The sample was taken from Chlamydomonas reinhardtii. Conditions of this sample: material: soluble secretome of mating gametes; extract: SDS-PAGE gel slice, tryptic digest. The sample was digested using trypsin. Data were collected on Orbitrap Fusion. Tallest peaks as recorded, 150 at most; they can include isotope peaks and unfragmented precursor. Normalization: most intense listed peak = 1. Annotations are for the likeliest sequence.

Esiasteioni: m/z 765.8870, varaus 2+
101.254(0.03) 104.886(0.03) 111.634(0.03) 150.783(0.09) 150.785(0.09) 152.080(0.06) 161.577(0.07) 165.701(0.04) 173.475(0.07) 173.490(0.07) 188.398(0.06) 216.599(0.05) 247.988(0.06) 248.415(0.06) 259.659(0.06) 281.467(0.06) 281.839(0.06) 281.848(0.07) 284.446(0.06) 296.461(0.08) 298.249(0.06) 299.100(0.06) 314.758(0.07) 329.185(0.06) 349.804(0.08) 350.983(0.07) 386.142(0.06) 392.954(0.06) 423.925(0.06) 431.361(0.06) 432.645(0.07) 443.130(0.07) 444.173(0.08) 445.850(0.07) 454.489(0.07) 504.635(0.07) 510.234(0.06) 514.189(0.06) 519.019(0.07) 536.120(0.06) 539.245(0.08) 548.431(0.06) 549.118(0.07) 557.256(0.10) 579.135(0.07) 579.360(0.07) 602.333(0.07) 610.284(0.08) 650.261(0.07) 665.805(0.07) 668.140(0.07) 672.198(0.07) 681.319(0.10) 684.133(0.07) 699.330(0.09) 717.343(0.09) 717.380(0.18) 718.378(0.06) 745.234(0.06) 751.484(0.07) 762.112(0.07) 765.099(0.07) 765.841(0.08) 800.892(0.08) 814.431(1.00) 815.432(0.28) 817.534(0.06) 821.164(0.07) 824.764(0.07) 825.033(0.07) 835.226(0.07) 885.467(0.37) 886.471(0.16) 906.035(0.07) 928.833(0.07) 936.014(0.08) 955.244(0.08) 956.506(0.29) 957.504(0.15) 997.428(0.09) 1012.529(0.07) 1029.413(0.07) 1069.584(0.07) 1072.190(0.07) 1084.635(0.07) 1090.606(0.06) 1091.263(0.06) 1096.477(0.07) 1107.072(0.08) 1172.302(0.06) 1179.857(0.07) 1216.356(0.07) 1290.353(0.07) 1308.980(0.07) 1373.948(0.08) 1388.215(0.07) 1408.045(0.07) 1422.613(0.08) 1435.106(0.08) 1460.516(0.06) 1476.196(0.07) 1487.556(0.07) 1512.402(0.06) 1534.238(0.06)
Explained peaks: 444.173 -> b5-H2O; 557.256 -> b6-H2O; 699.330 -> b8-H2O; 717.343 -> b8; 717.380 -> y7; 718.378 -> y7 13C; 814.431 -> y8; 815.432 -> y8 13C; 885.467 -> y9; 886.471 -> y9 13C; 956.506 -> y10; 957.504 -> y10 13C; 1069.584 -> y11
Peptide matches: {"SDGTTLAAPPSADTVK": "90%"}
Modified residues: none
Chemical formula: C64H107N17O26
Monoisotopic mass: 1529.7573 Da
Matched intensity: 32%
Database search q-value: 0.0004
From protein: VWFA domain-containing protein (CHLRE_13g589450v5, A0A2K3D0Z6)
Position in protein: 608-623
Species: Chlamydomonas reinhardtii
Observed mass: 1529.759 Da
Stretches of unproven order: S1-T5, P10-K16